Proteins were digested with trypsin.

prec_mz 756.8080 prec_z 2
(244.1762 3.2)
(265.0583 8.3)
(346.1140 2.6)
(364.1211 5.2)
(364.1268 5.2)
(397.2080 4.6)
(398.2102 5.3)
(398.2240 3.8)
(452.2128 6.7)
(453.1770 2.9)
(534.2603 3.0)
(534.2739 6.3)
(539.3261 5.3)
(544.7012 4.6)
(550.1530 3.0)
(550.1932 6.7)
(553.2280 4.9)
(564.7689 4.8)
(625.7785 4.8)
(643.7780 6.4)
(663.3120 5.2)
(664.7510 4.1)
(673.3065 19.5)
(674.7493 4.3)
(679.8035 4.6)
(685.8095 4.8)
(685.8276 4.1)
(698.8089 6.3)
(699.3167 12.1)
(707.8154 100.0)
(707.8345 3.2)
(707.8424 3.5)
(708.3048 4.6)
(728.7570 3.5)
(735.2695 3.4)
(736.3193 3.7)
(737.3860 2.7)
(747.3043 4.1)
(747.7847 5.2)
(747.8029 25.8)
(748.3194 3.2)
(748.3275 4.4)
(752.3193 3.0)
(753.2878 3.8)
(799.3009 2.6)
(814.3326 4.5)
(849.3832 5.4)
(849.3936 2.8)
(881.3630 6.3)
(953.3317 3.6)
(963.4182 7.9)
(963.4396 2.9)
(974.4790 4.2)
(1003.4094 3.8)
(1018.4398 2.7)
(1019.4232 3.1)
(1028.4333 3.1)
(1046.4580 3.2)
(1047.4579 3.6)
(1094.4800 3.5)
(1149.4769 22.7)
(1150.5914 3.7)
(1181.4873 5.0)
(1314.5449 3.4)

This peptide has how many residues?
It has 13 residues.

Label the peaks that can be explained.
y3 +YSK = 397.21 | y4 +H = 534.26 | y5 +E = 663.31 | y7 +AD = 849.38 | y8 +N = 963.42 | y10 +GE = 1149.48 | y12 2+ +PV = 673.31 | b2 +S[Phospho]P = 265.06 | b3 +V = 364.13 | b5 +GE = 550.19 | b7 +NA = 735.27 | b3-H2O = 346.11 | b5-H3PO4 = 452.21 | b8-H3PO4 = 752.32 | b9-H3PO4 = 881.36 | b10-H3PO4 = 1018.44 | b11-H3PO4 = 1181.49 | b12-H2O 2+ = 674.75 | precursor-H3PO4 2+ = 707.82 | precursor-H2O 2+ = 747.80

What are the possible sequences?
  S[Phospho]PVGENADEHYSK (99%)

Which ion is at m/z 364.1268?
m/z 364.1268 corresponds to b3, i.e. the first 3 residues (SPV), charge 1+.

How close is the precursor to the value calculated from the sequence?
Calculated m/z 756.8038 implies an error of +5.6 ppm.

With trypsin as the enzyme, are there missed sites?
The peptide contains none.